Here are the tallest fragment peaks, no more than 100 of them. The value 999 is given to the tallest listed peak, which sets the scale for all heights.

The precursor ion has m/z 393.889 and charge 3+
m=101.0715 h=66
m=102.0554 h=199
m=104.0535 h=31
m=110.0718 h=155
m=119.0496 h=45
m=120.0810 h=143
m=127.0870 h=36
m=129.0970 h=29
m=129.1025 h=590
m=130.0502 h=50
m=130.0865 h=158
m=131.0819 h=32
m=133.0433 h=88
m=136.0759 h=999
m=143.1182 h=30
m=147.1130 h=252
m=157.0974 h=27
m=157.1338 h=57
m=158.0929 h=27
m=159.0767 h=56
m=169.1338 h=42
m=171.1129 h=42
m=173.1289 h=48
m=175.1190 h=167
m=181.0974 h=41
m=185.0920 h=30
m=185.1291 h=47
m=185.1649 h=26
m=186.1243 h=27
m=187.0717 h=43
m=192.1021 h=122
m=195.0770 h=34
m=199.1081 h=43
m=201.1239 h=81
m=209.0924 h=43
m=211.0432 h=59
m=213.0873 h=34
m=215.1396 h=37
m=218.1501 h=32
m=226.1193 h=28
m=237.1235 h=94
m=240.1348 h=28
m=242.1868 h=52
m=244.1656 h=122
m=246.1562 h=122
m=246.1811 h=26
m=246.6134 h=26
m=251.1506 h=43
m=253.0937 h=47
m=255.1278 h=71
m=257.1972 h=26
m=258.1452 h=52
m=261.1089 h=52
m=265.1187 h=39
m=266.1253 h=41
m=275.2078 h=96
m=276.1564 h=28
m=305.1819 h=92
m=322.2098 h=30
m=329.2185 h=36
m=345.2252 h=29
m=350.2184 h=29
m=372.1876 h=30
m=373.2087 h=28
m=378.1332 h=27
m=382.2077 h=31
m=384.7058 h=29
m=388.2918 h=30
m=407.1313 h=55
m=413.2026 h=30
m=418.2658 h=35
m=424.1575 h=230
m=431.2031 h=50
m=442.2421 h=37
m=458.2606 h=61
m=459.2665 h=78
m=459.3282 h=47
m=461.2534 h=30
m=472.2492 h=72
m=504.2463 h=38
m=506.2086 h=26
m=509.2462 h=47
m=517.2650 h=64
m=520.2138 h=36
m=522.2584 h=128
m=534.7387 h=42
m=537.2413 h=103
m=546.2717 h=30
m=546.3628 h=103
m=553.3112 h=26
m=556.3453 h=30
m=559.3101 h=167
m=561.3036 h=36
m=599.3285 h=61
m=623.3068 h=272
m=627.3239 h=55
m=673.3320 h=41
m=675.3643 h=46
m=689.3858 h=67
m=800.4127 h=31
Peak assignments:
y1	147.1130
y2	275.2078
y3	388.2918
y4	459.3282
y5	546.3628
y6++	322.2098
b4	424.1575
b5	537.2413
y1-H2O	129.1025
y1-NH3	130.0865
y2-H2O	257.1972
b4-NH3	407.1313
b5-NH3	520.2138
a5	509.2462
imm(H)	110.0718
Ranked matches:
1) GNHDLPSAIKK (confidence 99%)
Elemental formula: C51H86N16O16
Theoretical neutral mass: 1178.6408 Da
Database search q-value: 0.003
Observed mass: 1178.645 Da
Termini: one end was not made by the enzyme
Order not shown by the fragments: G1-D4

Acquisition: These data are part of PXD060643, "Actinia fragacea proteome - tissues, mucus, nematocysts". Taxonomy: Actinia fragacea. Protease for the digest: trypsin. Spectra from Q Exactive HF, fragmentation method HCD.